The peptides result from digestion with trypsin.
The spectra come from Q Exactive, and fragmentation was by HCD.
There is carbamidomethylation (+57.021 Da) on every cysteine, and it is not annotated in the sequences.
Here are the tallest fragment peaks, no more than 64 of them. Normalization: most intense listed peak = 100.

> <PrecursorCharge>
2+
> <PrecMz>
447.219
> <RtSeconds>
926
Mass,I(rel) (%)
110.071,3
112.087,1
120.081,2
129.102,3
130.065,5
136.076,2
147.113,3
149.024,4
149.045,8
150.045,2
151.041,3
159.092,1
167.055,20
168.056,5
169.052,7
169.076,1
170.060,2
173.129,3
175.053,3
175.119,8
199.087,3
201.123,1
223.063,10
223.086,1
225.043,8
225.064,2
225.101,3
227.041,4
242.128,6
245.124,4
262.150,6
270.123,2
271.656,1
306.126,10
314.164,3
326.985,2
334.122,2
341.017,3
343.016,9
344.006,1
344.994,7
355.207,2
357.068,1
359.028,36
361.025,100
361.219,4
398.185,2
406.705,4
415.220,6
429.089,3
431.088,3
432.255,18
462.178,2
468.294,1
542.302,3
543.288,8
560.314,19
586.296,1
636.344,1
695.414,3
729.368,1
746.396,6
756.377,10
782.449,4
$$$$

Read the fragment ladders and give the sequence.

The precursor, m/z 447.219 with charge state 2+, has neutral mass 892.423 Da.

y ions: C-terminus first, starting mass water plus a proton (19.018):
y1 175.119: +156.101 = R
y2 262.150: +87.031 = S
y3 361.219: +99.069 = V
y4 432.255: +71.036 = A
y5 560.314: +128.059 = Q
y6 746.396: +186.082 = W
Subtracting the last y ion from MH+: 147.03 = M(+15.99)

b ions: N-terminus first, starting mass one proton (1.007):
b2 334.122: +333.115 = a mass that would fit M(+15.99) + W
b3 462.178: +128.056 = Q

matched_peptide = M(+15.99)WQAVSR; calculated_mass = 892.423 Da.

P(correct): 0.99
Assignments: {"175.119": "y1 +R", "262.150": "y2 +S", "361.219": "y3 +V", "432.255": "y4 +A", "560.314": "y5 +Q", "746.396": "y6 +W", "334.122": "b2 +M(+15.99)W", "462.178": "b3 +Q", "245.124": "y2-NH3", "542.302": "y5-H2O", "543.288": "y5-NH3", "271.656": "y5-H2O(2+)", "729.368": "y6-NH3", "270.123": "b2-CH4SO", "398.185": "b3-CH4SO", "306.126": "a2", "415.220": "p-CH4SO(2+)", "112.087": "immonium R-NH3", "159.092": "immonium W"}